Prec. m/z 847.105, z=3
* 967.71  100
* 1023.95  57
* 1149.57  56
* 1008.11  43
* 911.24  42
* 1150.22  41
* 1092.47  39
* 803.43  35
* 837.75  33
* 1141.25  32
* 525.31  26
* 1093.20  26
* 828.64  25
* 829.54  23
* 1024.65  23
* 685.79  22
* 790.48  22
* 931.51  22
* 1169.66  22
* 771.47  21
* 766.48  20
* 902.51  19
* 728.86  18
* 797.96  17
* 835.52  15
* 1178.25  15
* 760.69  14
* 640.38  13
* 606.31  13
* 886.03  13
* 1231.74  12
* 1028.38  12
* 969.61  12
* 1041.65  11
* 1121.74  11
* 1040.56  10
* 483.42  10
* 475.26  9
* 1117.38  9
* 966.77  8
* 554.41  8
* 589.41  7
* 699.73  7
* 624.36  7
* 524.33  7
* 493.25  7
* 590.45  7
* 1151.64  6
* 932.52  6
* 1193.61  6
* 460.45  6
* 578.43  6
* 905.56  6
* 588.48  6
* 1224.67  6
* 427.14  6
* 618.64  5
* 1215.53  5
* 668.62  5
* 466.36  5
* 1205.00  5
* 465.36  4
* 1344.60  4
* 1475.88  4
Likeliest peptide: LQNHLIQLR(+10.01)EDEAEAEDNLLR(+10.01)
ID confidence: high
Elemental formula: C94[13C]12H175N25[15N]8O38
Calculated mass: 2538.2941 Da
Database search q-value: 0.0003
Protein match: Septation ring formation regulator EzrA (ezrA, A6QHQ1)
Neutral mass: 2538.293 Da
Stretches of unproven order: L1-Q2, Q7-L8, R9-D11, E14-A15, N18-L19
Peak identities:
* 967.71  100 [y(16)^2+]
* 1023.95  57 [y(17)^2+]
* 1149.57  56 [y(19)^2+]
* 1008.11  43 [b(17)^2+]
* 911.24  42 [y(15)^2+]
* 1150.22  41 [unknown]
* 1092.47  39 [y(18)^2+]
* 803.43  35 [unknown]
* 837.75  33 [unknown]
* 1141.25  32 [unknown]
* 525.31  26 [y(4)]
* 1093.20  26 [unknown]
* 828.64  25 [unknown]
* 829.54  23 [unknown]
* 1024.65  23 [unknown]
* 685.79  22 [b(11)^2+]
* 790.48  22 [y(13)^2+]
* 931.51  22 [unknown]
* 1169.66  22 [y(10)]
* 771.47  21 [unknown]
* 766.48  20 [unknown]
* 902.51  19 [unknown]
* 728.86  18 [y(18)^3+]
* 797.96  17 [unknown]
* 835.52  15 [unknown]
* 1178.25  15 [b(20)^2+]
* 760.69  14 [unknown]
* 640.38  13 [y(5)]
* 606.31  13 [b(5)]
* 886.03  13 [b(15)^2+]
* 1231.74  12 [unknown]
* 1028.38  12 [unknown]
* 969.61  12 [y(8)]
* 1041.65  11 [unknown]
* 1121.74  11 [b(19)^2+]
* 1040.56  10 [y(9)]
* 483.42  10 [unknown]
* 475.26  9 [b(4)-H2O]
* 1117.38  9 [unknown]
* 966.77  8 [unknown]
* 554.41  8 [unknown]
* 589.41  7 [b(5)-NH3]
* 699.73  7 [unknown]
* 624.36  7 [unknown]
* 524.33  7 [unknown]
* 493.25  7 [b(4)]
* 590.45  7 [unknown]
* 1151.64  6 [y(10)-H2O]
* 932.52  6 [unknown]
* 1193.61  6 [unknown]
* 460.45  6 [unknown]
* 578.43  6 [a(5)]
* 905.56  6 [unknown]
* 588.48  6 [unknown]
* 1224.67  6 [unknown]
* 427.14  6 [unknown]
* 618.64  5 [unknown]
* 1215.53  5 [unknown]
* 668.62  5 [unknown]
* 466.36  5 [unknown]
* 1205.00  5 [unknown]
* 465.36  4 [unknown]
* 1344.60  4 [unknown]
* 1475.88  4 [unknown]

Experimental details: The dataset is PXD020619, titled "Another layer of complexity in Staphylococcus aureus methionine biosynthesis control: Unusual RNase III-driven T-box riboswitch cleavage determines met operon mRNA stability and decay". The sample originates from Staphylococcus aureus subsp. aureus str. Newman. Conditions of this sample: strain: Newman; material: cells; medium: chemically defined medium without methionine; treatment: methionine addition after methionine deprivation; dose: 10 mM methionine. Enzymatic digestion was performed using trypsin. Expect fragment mass errors of up to 0.5 m/z.